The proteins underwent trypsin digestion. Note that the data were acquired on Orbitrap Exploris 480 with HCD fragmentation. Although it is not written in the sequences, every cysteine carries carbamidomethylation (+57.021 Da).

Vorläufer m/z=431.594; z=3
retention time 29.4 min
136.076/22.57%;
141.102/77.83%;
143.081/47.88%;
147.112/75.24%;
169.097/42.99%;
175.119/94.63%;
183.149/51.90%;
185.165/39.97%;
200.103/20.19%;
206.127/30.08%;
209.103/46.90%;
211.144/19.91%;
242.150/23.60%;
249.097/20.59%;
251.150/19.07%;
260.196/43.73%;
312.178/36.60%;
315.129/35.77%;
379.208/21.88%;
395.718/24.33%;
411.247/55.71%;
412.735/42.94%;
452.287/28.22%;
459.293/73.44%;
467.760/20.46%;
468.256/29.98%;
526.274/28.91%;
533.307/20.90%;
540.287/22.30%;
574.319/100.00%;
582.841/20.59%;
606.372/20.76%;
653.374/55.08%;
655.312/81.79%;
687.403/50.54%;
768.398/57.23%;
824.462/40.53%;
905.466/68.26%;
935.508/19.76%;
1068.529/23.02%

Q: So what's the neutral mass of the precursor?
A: 1291.760 Da, i.e. (m/z − 1.00728) × 3.

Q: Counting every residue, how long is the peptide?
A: It contains 11 residues.

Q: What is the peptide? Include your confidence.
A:
1. KVIQHLN(+0.98)AQLK (prob. 98%)

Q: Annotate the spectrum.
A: 147.112 is y1, 260.196 is y2, 459.293 is y4, 574.319 is y5, 687.403 is y6, 824.462 is y7, 412.735 is y7++, 533.307 is y9++, 582.841 is y10++, 606.372 is b5, 211.144 is b2-NH3, 452.287 is b4-NH3, 315.129 is internal-N(+0.98)AQ, 379.208 is internal-IQH

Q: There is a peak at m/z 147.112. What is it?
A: That peak, m/z 147.112, is y1: the last residue (K), charge 1+.

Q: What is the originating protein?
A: Bacterioferritin (bfr, Q1LRU2), residues 6 to 16.